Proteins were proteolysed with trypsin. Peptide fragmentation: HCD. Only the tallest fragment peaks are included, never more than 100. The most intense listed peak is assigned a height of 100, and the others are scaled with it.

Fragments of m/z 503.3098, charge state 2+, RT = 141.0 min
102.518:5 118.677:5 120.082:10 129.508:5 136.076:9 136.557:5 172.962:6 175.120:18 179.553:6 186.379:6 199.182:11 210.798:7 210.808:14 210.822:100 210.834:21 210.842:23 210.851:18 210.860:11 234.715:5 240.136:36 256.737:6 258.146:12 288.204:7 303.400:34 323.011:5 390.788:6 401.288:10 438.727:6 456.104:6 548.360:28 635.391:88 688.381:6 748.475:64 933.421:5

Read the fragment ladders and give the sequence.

In neutral form, the 2+ precursor at m/z 503.3098 has a mass of 1004.605 Da.

y ions read from the C-terminal end; the starting point is water plus a proton (19.018):
y1 175.120: +156.102 = R
y2 288.204: +113.084 = L/I
y3 401.288: +113.084 = L/I
y4 548.360: +147.072 = F
y5 635.391: +87.031 = S
y6 748.475: +113.084 = L/I
The whole peptide (MH+) lies 257.14 above the last y ion, matching maybe E + K, or R + T; order not shown

Partial sequence: [gap 257.14]LSFLLR. Any L could be I.

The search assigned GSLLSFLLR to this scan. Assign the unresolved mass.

257.14 Da is GSL, whose residues add up to 257.138.
Peptide mass: 1004.602 Da (calculated).

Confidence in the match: highly likely, 95%
Assignments:
imm. F: 120.082
y1: 175.120
b3-H2O: 240.136
b3: 258.146
y2: 288.204
y3: 401.288
y4: 548.360
y5: 635.391
y6: 748.475